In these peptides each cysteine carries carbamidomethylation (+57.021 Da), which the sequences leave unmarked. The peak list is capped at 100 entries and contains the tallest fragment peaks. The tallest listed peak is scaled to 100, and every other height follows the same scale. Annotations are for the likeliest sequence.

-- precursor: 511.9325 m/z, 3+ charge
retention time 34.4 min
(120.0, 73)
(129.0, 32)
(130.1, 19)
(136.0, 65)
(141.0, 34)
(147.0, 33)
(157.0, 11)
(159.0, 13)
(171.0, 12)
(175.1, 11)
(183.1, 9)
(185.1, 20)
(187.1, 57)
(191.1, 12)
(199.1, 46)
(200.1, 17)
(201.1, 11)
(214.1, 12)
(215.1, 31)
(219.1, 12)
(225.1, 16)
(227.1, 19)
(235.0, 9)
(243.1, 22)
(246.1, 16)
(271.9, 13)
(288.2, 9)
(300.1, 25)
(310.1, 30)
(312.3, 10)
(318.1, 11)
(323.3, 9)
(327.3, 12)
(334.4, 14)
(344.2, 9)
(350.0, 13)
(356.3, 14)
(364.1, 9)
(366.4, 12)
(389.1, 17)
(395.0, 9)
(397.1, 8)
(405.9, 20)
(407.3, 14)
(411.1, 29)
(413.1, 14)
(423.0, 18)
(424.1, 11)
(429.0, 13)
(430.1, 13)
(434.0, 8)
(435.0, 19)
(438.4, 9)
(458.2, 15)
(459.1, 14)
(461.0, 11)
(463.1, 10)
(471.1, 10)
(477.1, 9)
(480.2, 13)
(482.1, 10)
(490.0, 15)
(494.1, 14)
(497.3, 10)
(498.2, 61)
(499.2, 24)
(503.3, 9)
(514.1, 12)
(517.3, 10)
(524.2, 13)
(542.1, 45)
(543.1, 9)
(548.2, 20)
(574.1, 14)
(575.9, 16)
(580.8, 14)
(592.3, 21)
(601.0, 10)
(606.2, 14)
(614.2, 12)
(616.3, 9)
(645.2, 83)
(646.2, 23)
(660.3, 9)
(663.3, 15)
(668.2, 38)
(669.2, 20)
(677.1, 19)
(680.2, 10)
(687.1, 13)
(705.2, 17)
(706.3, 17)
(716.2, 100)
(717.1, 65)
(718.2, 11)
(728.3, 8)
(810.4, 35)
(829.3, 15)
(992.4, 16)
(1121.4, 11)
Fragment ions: 147.0 = y1+, 310.1 = y2+, 411.1 = y3+, 498.2 = y4+, 645.2 = y5+, 323.3 = y5++, 716.2 = y6+, 829.3 = y7+, 992.4 = y8+, 1121.4 = y9+, 187.1 = b2+, 300.1 = b3+, 413.1 = b4+, 542.1 = b5+, 705.2 = b6+, 129.0 = y1-H2O+, 524.2 = b5-H2O+, 159.0 = a2+, 120.0 = immonium F, 136.0 = immonium Y, 499.2 = y4+ M+1, 543.1 = b5+ M+1, 646.2 = y5+ M+1
Peptide matches:
#1 ADILEYLAFSTYK (confidence 99%)
Modifications: none
Matched intensity: 40%
Cleavages seen: 11 of 12
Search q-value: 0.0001
Protein: procollagen-proline 4-dioxygenase (PH4alphaEFB, Q9VA69)
Position in protein: 214-226
Precursor neutral mass: 1532.776 Da
Order taken from the database: A1-D2

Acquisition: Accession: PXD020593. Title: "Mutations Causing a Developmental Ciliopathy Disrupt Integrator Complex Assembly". Organisms in this study: Drosophila melanogaster and Homo sapiens. Recorded for this sample: strain: S2. Cleaved with trypsin. The instrument was Orbitrap Fusion. Low-resolution MS/MS; allow 0.5 m/z on fragment masses.